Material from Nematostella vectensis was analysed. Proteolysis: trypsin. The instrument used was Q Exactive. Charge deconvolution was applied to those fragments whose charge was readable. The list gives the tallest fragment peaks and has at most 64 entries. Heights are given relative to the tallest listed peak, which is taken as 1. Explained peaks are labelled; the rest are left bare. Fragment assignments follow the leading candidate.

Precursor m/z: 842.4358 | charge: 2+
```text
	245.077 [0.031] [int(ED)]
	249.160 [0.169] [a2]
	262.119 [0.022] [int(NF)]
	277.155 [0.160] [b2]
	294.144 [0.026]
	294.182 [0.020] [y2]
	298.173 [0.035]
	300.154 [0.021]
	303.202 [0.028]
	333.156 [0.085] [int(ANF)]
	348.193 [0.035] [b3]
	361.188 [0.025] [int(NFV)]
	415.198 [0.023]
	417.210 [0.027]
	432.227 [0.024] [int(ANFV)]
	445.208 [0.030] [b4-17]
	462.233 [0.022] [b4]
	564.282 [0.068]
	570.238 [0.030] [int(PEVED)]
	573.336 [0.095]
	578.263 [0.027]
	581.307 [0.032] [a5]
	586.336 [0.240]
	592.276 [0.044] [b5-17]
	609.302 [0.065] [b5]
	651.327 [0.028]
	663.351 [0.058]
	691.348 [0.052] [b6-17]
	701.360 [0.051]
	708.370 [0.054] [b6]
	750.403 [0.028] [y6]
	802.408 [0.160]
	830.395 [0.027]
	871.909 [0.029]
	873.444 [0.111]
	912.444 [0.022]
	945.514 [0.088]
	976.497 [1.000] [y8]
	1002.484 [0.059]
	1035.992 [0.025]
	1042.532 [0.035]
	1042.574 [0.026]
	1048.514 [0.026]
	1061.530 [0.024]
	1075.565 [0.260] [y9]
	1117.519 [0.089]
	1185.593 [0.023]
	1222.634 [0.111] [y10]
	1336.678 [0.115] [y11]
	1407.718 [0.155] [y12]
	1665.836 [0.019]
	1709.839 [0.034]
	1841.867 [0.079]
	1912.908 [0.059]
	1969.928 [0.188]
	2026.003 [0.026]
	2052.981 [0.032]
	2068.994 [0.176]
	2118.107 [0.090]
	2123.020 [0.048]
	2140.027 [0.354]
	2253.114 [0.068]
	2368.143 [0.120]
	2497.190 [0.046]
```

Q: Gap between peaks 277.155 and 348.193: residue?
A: Subtraction gives 71.038, which matches the residue mass of alanine (A) (71.037).

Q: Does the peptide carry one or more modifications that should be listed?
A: Modifications to report: none.

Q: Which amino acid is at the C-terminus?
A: That is lysine (K).

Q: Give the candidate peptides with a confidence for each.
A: YLANFVPEVEDLFK
Estimated confidence: 0.99

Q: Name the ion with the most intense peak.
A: The ion observed at m/z 976.497 is y8. It represents the last 8 residues (PEVEDLFK), charge 1+.

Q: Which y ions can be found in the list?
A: y2, y6, y8, y9, y10, y11 and y12.